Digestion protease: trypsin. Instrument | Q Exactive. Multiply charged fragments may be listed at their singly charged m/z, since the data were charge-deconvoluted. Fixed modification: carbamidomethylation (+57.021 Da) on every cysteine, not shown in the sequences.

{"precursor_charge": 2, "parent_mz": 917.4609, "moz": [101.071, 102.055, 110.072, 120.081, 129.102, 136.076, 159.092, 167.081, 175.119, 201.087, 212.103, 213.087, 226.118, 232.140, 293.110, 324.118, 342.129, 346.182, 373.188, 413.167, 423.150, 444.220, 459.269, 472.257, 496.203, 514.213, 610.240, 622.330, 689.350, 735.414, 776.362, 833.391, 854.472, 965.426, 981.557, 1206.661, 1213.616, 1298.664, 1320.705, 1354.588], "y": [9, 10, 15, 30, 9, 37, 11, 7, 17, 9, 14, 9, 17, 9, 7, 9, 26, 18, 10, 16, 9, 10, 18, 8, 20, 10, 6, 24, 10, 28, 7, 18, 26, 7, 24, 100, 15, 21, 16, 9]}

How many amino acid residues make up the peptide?
Peptide length = 16 residues.

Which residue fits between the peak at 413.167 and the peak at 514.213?
The residue mass of threonine (T) is 101.048, which matches the gap of 101.046.

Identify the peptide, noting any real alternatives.
  (-17.03)-QTEATNPQFVLYLGNR, 0.99

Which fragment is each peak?
101.071 -> immonium Q; 102.055 -> immonium E; 120.081 -> immonium F; 136.076 -> immonium Y; 175.119 -> y_1; 201.087 -> internal EA; 212.103 -> internal NP; 213.087 -> b_2; 226.118 -> internal PQ; 324.118 -> b_3-H2O; 342.129 -> b_3; 346.182 -> y_3; 373.188 -> internal PQF; 413.167 -> b_4; 459.269 -> y_4; 472.257 -> internal PQFV; 496.203 -> b_5-H2O; 514.213 -> b_5; 610.240 -> b_6-H2O; 622.330 -> y_5; 735.414 -> y_6; 981.557 -> y_8; 1206.661 -> y_10; 1320.705 -> y_11

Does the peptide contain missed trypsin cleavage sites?
None were missed.